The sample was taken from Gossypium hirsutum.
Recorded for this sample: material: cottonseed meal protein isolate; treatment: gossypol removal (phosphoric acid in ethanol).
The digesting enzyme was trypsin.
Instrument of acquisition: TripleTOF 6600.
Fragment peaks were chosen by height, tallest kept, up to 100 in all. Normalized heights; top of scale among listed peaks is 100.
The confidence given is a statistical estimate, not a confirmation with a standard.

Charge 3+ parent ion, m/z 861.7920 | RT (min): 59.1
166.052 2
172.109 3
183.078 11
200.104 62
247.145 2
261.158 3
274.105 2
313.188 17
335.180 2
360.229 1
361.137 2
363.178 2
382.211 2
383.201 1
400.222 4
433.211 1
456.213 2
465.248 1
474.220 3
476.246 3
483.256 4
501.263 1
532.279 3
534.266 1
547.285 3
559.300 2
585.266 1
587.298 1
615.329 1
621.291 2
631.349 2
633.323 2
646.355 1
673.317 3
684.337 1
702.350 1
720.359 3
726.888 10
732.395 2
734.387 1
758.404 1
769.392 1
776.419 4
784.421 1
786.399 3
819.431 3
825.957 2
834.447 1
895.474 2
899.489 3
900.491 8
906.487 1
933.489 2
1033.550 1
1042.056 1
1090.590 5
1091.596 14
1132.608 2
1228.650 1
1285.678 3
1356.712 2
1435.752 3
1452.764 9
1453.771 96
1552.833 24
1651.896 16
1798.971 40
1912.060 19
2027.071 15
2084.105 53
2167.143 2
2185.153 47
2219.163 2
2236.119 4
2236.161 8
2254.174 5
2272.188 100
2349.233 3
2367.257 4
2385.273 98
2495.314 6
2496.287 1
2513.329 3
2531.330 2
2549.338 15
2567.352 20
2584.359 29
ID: AQLSTGDIFVVPAGHPVTFVASQNK
Probability: 99%
Formula: C117H183N31O35
Theoretical neutral mass: 2582.3493 Da
Backbone bonds with an ion: 16 of 24
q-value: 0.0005
Measured neutral mass: 2582.354 Da
Order not shown by the fragments: A1-Q2, G6-D7, A13-G14, P16-F19, S22-Q23, N24-K25
Labelled peaks: 261.158 is y2, 476.246 is y4, 547.285 is y5, 646.355 is y6, 1090.590 is y10, 1452.764 is y14, 726.888 is y14++, 776.419 is y15++, 825.957 is y16++, 899.489 is y17++, 1042.056 is y20++, 200.104 is b2, 313.188 is b3, 400.222 is b4, 501.263 is b5, 673.317 is b7, 786.399 is b8, 1228.650 is b12, 1356.712 is b14, 1435.752 is y14-NH3, 1033.550 is y20-NH3++, 2167.143 is y21-NH3, 2254.174 is y22-NH3, 2367.257 is y23-NH3, 2495.314 is y24-NH3, 183.078 is b2-NH3, 382.211 is b4-H2O, 483.256 is b5-H2O, 172.109 is a2, 758.404 is a8, 274.105 is int(TGD), 360.229 is int(IFV), 361.137 is int(STGD), 363.178 is int(PAGH), 433.211 is int(GDIF), 559.300 is int(PAGHPV)